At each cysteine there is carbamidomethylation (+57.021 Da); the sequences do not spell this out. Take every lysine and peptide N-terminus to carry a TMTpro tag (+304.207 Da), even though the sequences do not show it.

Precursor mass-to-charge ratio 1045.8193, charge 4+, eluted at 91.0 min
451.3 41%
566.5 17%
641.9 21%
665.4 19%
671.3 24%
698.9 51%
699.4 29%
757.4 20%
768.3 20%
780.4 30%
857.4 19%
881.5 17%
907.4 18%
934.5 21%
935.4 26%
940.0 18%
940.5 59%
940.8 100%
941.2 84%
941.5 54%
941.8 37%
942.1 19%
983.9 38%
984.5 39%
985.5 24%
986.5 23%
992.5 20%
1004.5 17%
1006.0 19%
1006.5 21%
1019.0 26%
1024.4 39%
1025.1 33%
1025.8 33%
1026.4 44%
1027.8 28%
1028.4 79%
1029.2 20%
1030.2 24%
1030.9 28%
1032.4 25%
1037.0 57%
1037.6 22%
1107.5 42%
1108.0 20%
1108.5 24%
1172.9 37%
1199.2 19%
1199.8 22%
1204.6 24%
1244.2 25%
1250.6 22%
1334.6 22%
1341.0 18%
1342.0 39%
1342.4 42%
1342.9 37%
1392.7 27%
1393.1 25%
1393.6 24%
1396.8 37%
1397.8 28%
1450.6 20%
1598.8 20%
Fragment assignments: y1 +K (451.3) | y2 +D (566.5) | y3 +V (665.4) | y4 +D (780.4) | y6 +KE (1342.0) | y6 2+ (671.3) | y8 2+ +GD (757.4) | y10 2+ +AE (857.4) | y14 2+ (1107.5) | y17 2+ +GEV (1250.6) | y20 2+ +PST (1392.7) | y24 2+ (1598.8) | b6 2+ (641.9) | b7 +N (1396.8) | b7 2+ (698.9) | b12 2+ (934.5) | b13 2+ +V (984.5) | b19 2+ (1334.6) | b24 3+ (1172.9) | b26 3+ +VD (1244.2) | b7 M+1 (1397.8)
Top hit: KTFPTVNPSTGEVICQVAEGDKEDVDK
Certainty: very high
Alternative assignments: none
Mods: only the fixed ones; Error: -0.8 ppm; Taxon: Homo sapiens; Order not shown by the fragments: K1-F3, P4-V6, P8-T10, G11-E12, I14-V17, A18-E19, G20-D21, K22-E23

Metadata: Derived from Homo sapiens. Proteins were proteolysed with trypsin. The experiment used CID for fragmentation. Fragment masses are of low resolution, good to about 0.5 m/z.